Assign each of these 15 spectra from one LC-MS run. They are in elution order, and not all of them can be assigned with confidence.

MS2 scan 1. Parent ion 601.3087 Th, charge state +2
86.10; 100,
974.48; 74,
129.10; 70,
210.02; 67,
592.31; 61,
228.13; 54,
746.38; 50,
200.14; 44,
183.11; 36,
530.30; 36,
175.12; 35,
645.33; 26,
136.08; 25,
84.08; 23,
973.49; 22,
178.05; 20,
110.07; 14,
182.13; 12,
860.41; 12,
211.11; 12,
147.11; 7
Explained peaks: 175.12 y1, 530.30 y5, 645.33 y6, 746.38 y7, 974.48 y9, 228.13 b2, 211.11 b2-17, 200.14 a2, 592.31 precursor-18^2+, 86.10 imm(L/I)
Candidate: QVDLTDGQGLR (90%)
PTMs: none; Chemical formula: C49H84N16O19; Share of listed intensity explained: 62%; Precursor neutral mass: 1200.603 Da

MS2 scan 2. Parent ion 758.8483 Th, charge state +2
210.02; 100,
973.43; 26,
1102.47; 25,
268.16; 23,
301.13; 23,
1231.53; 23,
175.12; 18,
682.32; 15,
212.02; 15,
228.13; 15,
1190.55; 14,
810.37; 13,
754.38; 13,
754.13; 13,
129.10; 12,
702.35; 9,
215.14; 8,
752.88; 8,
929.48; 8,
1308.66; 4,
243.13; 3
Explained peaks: 175.12 y1, 682.32 y5, 810.37 y6, 973.43 y7, 1102.47 y8, 1231.53 y9, 268.16 b3-18
Candidate: ATLEEYQSQYER (99%)
PTMs: none; Chemical formula: C65H97N17O25; Share of listed intensity explained: 37%; Precursor neutral mass: 1515.682 Da
Looks chimeric with: GGIVTC(cam)QVLDNGQR (2+, m/z 758.88): 228.13 b3, 702.35 y6, 929.48 y8, 1190.55 y10

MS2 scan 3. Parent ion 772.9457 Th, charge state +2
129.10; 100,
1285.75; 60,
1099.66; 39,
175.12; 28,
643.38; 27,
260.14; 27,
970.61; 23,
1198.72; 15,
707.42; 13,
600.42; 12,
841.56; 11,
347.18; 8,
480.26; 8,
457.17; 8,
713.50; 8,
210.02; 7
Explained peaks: 175.12 y1, 600.42 y5, 713.50 y6, 841.56 y7, 970.61 y8, 1099.66 y9, 1198.72 y10, 1285.75 y11, 643.38 y11^2+, 707.42 y12^2+, 260.14 b2, 347.18 b3
Candidate: MKSVEEQLALIKR (99%)
PTMs: none; Chemical formula: C67H121N19O20S; Share of listed intensity explained: 69%; Precursor neutral mass: 1543.877 Da

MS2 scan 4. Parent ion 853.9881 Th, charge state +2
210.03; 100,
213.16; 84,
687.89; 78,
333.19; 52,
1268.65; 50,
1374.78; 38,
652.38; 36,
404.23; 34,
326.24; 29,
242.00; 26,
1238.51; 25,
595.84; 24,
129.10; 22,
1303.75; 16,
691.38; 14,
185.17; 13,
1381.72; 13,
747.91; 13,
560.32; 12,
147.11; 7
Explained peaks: 147.11 y1, 333.19 y2, 404.23 y3, 1268.65 y12, 1381.72 y13, 691.38 y13^2+, 747.91 y14^2+, 213.16 b2, 326.24 b3, 560.32 b11^2+, 595.84 b12^2+, 1303.75 b13, 652.38 b13^2+, 1374.78 b14, 687.89 b14^2+, 129.10 y1-18, 185.17 a2
Candidate: VLIIGSGGREHALAWK (99%)
PTMs: none; Chemical formula: C78H127N23O20; Share of listed intensity explained: 78%; Precursor neutral mass: 1705.962 Da

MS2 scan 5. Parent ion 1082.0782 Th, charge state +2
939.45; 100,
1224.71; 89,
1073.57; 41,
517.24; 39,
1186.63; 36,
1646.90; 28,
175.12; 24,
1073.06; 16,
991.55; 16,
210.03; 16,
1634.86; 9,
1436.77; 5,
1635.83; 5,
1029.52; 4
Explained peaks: 175.12 y1, 1224.71 y12, 1436.77 y14, 1646.90 y16, 517.24 b5, 939.45 b9, 1634.86 b16, 1073.06 precursor-18^2+, 1073.57 precursor-17^2+
Candidate: SGRSEPLPDAQGNVILPSAVR (90%)
PTMs: none; Chemical formula: C92H155N29O31; Share of listed intensity explained: 82%; Precursor neutral mass: 2162.142 Da

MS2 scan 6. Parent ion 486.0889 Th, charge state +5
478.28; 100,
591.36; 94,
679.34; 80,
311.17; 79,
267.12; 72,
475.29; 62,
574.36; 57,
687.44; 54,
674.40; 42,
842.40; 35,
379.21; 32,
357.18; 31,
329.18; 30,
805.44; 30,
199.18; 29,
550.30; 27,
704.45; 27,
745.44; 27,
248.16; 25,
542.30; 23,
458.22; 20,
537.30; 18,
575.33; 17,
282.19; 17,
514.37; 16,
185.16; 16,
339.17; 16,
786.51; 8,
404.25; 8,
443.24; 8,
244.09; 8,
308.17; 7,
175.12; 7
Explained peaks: 248.16 y2, 404.25 y4, 475.29 y5, 574.36 y6, 687.44 y7, 786.51 y8, 805.44 y16^2+, 537.30 y16^3+, 308.17 b3, 379.21 b4, 478.28 b5, 591.36 b6, 704.45 b7, 329.18 int. AGVT
Candidate: LGHAVILLGSEHEGKVVLVAGVTK (99%)
PTMs: none; Chemical formula: C110H188N30O31; Share of listed intensity explained: 49%; Precursor neutral mass: 2425.408 Da

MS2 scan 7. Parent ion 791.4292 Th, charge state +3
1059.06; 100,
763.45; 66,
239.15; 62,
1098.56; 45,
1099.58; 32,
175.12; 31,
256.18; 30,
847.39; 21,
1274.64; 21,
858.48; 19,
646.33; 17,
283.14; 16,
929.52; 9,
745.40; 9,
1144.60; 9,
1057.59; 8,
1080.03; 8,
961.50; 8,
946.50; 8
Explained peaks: 175.12 y1, 763.45 y14^2+, 1059.06 y19^2+, 256.18 b2, 847.39 b7, 1144.60 b10, 961.50 b18^2+, 1099.58 b20^2+, 1098.56 y10-17, 239.15 b2-17
Candidate: VRPESYDALLIPGGRAPEYLR (90%)
PTMs: none; Chemical formula: C107H170N30O31; Share of listed intensity explained: 78%; Precursor neutral mass: 2371.266 Da

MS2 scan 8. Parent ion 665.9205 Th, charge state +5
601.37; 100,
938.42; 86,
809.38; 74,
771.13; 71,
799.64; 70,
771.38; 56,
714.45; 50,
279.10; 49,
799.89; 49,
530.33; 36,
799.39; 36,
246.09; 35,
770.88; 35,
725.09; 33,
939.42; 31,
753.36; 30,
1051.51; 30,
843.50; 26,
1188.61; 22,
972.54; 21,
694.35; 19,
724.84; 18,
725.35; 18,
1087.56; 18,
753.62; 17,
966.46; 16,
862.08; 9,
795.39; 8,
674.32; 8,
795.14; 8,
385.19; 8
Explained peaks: 530.33 y4, 601.37 y5, 714.45 y6, 843.50 y7, 972.54 y8, 1087.56 y9, 1188.61 y10, 246.09 b2
Candidate: MNALNQAHC(cam)EAC(cam)RADAPKVTDEELAELIR (90%)
PTMs: carbamidomethylation on C9 and carbamidomethylation on C12; Chemical formula: C136H225N43O48S3; Share of listed intensity explained: 28%; Precursor neutral mass: 3324.566 Da

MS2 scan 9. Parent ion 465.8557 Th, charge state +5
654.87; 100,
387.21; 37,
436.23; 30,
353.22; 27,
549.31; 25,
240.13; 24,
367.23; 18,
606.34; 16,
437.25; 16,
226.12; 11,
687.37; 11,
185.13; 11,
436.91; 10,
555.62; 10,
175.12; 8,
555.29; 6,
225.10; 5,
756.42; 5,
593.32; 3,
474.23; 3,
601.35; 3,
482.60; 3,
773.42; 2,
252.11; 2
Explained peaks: 175.12 y1, 606.34 y10^2+, 654.87 y11^2+, 436.91 y11^3+, 482.60 y12^3+, 555.29 y14^3+, 436.23 b5, 549.31 b6, 185.13 int. LA, 225.10 int. SH, 437.25 y11^3+ 13C, 555.62 y14^3+ 13C
Candidate: HGLAGLLMSHPPLEDRIEALR (90%)
PTMs: none; Chemical formula: C102H169N31O29S; Share of listed intensity explained: 62%; Precursor neutral mass: 2324.242 Da

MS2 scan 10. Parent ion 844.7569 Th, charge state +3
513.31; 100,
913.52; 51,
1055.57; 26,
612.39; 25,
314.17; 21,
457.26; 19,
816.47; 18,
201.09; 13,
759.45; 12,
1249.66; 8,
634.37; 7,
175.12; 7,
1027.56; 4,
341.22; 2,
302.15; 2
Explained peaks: 175.12 y1, 513.31 y4, 612.39 y5, 759.45 y6, 816.47 y7, 913.52 y8, 457.26 y8^2+, 1027.56 y9, 201.09 b2, 314.17 b3, 302.15 int. PGF
Candidate: AELLNAQSGINDYDNPGFVPLQR isolated at M+1 (70%) or AELLNAQSGIDDYDNPGFVPLQR (15%)
The evidence is split between these peptides.
Precursor neutral mass: 2531.249 Da (M+1 peak)
Looks chimeric with: VGLAVGHPDLIEALER (2+, m/z 844.97): 341.22 b4, 634.37 b7, 1055.57 y9, 1249.66 y11

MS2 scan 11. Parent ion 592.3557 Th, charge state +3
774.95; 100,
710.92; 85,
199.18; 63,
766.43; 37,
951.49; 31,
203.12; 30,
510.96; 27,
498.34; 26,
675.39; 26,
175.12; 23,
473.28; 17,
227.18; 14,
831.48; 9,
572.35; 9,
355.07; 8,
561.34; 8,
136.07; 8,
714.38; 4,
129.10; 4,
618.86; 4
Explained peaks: 175.12 y1, 498.34 y4, 561.34 y10^2+, 618.86 y11^2+, 675.39 y12^2+, 710.92 y13^2+, 774.95 y14^2+, 831.48 y15^2+, 227.18 b2, 766.43 y14-17^2+, 199.18 a2
Candidate: LLQALDRGPEALPLLR (99%)
PTMs: none; Chemical formula: C80H139N23O22; Share of listed intensity explained: 74%; Precursor neutral mass: 1774.045 Da

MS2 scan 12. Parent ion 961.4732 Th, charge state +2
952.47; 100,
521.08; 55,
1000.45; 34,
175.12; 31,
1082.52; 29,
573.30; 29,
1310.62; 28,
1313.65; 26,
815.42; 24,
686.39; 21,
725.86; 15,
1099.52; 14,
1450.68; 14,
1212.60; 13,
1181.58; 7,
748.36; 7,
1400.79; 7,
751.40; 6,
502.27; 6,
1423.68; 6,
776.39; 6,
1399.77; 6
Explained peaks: 175.12 y1, 748.36 y6, 1000.45 y8, 1099.52 y9, 1212.60 y10, 1313.65 y11, 725.86 y12^2+, 952.47 precursor-18^2+
Candidate: EGTLAHTLVHDALEEMR (90%)
PTMs: none; Chemical formula: C81H132N24O28S; Share of listed intensity explained: 49%; Precursor neutral mass: 1920.932 Da

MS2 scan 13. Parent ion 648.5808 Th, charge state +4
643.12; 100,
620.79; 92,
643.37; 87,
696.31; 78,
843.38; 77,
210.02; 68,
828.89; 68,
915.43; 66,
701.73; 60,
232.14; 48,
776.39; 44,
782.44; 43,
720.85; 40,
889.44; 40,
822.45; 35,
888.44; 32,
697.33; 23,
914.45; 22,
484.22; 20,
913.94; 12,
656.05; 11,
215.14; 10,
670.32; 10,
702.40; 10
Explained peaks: 232.14 y2, 484.22 y4, 620.79 y11^2+, 670.32 y12^2+, 720.85 y13^2+, 828.89 y15^2+, 913.94 y17^2+, 822.45 b8, 914.45 y17^2+ 13C
Candidate: TPPLWGIGLSETVSGHSQFLHDGR (90%)
PTMs: none; Chemical formula: C116H175N33O35; Share of listed intensity explained: 32%; Precursor neutral mass: 2590.294 Da

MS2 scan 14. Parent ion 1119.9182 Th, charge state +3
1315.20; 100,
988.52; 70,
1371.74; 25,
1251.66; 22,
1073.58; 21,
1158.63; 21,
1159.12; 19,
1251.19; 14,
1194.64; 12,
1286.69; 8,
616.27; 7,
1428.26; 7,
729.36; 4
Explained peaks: 988.52 y19^2+, 1073.58 y21^2+, 1158.63 y23^2+, 1251.19 y25^2+, 1286.69 y26^2+, 1315.20 y27^2+, 1371.74 y28^2+, 1428.26 y29^2+, 616.27 b6, 729.36 b7
Candidate: VGEGC(cam)LIGANAGIGIPLGDRNTVEAGLYITAGTK (60%)
Precursor neutral mass: 3356.733 Da

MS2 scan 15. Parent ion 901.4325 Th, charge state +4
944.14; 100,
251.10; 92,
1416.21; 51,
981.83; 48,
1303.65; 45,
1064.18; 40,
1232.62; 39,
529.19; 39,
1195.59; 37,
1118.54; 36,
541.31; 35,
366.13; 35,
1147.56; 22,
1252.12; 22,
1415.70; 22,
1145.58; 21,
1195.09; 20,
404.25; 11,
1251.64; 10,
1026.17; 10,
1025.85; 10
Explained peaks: 404.25 y4, 541.31 y5, 1145.58 y10, 1232.62 y11, 1303.65 y12, 1195.09 y21^2+, 1251.64 y22^2+, 1415.70 y26^2+, 944.14 y26^3+, 981.83 y27^3+, 251.10 b2, 529.19 b4, 366.13 int. SYD, 1416.21 y26^2+ 13C
Candidate: YSYDMLGEAALTEHDAQKYLASYEQAIHSIGK (90%)
PTMs: none; Chemical formula: C160H240N40O53S; Share of listed intensity explained: 76%; Precursor neutral mass: 3601.701 Da

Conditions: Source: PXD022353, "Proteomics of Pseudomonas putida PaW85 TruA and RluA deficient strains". Biological source: Pseudomonas putida KT2440. Sample details: strain: PaW85 (KT2440 isogenic); material: whole cells; genotype: truA deletion; medium: M9 glucose + casamino acids; time: mid-log phase. Digestion: trypsin. Instrument of acquisition: LTQ Orbitrap XL.